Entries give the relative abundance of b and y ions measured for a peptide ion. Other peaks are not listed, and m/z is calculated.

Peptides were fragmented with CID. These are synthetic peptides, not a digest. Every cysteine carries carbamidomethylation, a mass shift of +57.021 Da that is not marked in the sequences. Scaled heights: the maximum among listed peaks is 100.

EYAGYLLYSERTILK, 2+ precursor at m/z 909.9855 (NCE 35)
260.197 3 y2
293.113 4 b2
364.150 3 b3
373.281 3 y3
421.172 3 b4
474.329 9 y4
561.830 5 y9(2+)
584.235 12 b5
618.372 9 y10(2+)
630.430 31 y5
673.325 3 b11(2+)
697.319 20 b6
699.903 18 y11(2+)
723.849 8 b12(2+)
728.414 32 y12(2+)
759.472 19 y6
763.932 53 y13(2+)
780.391 13 b13(2+)
810.403 32 b7
836.933 9 b14(2+)
845.464 78 y14(2+)
846.504 87 y7
973.467 11 b8
1009.568 100 y8
1060.499 5 b9
1122.652 75 y9
1189.541 3 b10
1235.736 57 y10
1345.642 6 b11
1398.799 9 y11
1446.690 8 b12
1455.821 9 y12
1526.858 5 y13
1559.774 43 b13
1672.858 36 b14
1689.921 1 y14

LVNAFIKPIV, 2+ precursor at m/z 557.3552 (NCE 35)
213.160 22 b2
231.170 2 y2
285.205 2 y5(2+)
327.203 18 b3
328.223 49 y3
398.240 36 b4
442.274 7 b8(2+)
451.279 23 y8(2+)
456.318 73 y4
498.816 14 b9(2+)
500.813 6 y9(2+)
545.308 38 b5
569.402 72 y5
658.392 90 b6
716.471 96 y6
786.487 35 b7
787.508 39 y7
883.540 3 b8
901.551 100 y8
996.624 39 b9
1000.619 2 y9

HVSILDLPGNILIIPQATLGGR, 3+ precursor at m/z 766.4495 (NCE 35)
289.162 3 y3
400.225 12 y8(2+)
402.246 2 y4
456.767 4 y9(2+)
503.294 4 y5
513.309 2 y10(2+)
523.785 2 b10(2+)
569.851 5 y11(2+)
574.331 4 y6
580.327 26 b11(2+)
636.869 21 b12(2+)
665.362 2 b6
693.411 84 b13(2+)
702.389 2 y7
749.953 98 b14(2+)
778.446 6 b7
799.442 100 y8
862.509 1 b16(2+)
898.027 3 b17(2+)
912.526 29 y9
948.551 5 b18(2+)
1005.093 9 b19(2+)
1025.610 20 y10
1033.604 7 b20(2+)
1046.563 3 b10
1138.694 11 y11
1159.647 7 b11
1272.731 4 b12
1385.815 3 b13
1498.899 6 b14

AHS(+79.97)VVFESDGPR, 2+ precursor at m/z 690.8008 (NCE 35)
209.103 22 b2
272.172 2 y2
329.193 67 y3
330.651 5 y6(2+)
361.157 3 b6(2+)
376.102 7 b3
404.185 15 y7(2+)
444.220 8 y4
453.719 1 y8(2+)
475.170 6 b4
503.254 4 y9(2+)
526.708 8 b9(2+)
531.252 35 y5
555.219 1 b10(2+)
574.238 49 b5
586.753 2 y10(2+)
655.282 27 y11(2+)
660.295 33 y6
721.307 12 b6
807.363 100 y7
850.349 14 b7
906.432 77 y8
937.382 6 b8
1005.500 39 y9
1052.408 26 b9
1109.430 4 b10
1172.498 45 y10

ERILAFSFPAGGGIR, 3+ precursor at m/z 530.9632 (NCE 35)
175.119 1 y1
314.182 100 y7(2+)
345.224 2 y3
365.716 2 b6(2+)
387.716 15 y8(2+)
402.246 7 y4
409.232 5 b7(2+)
431.233 3 y9(2+)
459.267 32 y5
482.766 51 b8(2+)
504.767 2 y10(2+)
512.319 4 b4
566.811 7 b10(2+)
583.356 3 b5
595.322 7 b11(2+)
623.833 2 b12(2+)
627.357 99 y7
730.425 4 b6
731.420 2 y14(2+)
774.426 3 y8
817.457 10 b7
861.458 2 y9
964.525 34 b8

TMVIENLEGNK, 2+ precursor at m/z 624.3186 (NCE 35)
233.095 38 b2
261.156 10 y2
318.177 21 y3
332.164 42 b3
445.248 25 b4
447.220 22 y4
458.740 1 y8(2+)
508.275 21 y9(2+)
560.304 8 y5
573.795 6 y10(2+)
574.291 23 b5
674.347 35 y6
688.333 8 b6
801.417 13 b7
803.389 64 y7
916.473 97 y8
930.460 20 b8
987.482 16 b9
1015.542 100 y9
1101.525 8 b10

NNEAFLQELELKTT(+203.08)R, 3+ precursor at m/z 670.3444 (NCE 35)
229.093 7 b2
354.698 1 y4(2+)
358.136 13 b3
411.240 4 y5(2+)
429.173 5 b4
475.761 7 y6(2+)
532.303 8 y7(2+)
576.241 9 b5
580.294 7 y3
596.825 10 y8(2+)
660.854 92 y9(2+)
689.325 7 b6
717.396 48 y10(2+)
790.930 85 y11(2+)
817.384 3 b7
821.473 2 y5
826.449 100 y12(2+)
890.970 70 y13(2+)
917.957 2 b14(2+)
946.427 2 b8
947.991 4 y14(2+)
1059.510 1 b9
1063.599 1 y7
1192.642 3 y8

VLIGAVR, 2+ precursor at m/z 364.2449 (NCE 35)
175.119 2 y1
213.160 49 b2
258.169 6 y5(2+)
274.187 2 y2
314.711 2 y6(2+)
326.244 12 b3
345.224 4 y3
383.265 1 b4
402.246 29 y4
454.302 1 b5
515.330 100 y5
553.371 2 b6
628.414 3 y6

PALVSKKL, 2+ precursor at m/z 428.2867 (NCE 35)
132.102 4 y1
169.097 68 b2
260.197 35 y2
282.181 52 b3
344.242 24 y6(2+)
362.739 98 b7(2+)
379.760 14 y7(2+)
381.250 29 b4
388.292 9 y3
468.282 10 b5
475.324 52 y4
574.392 68 y5
596.377 25 b6
687.476 100 y6
724.472 10 b7
758.513 26 y7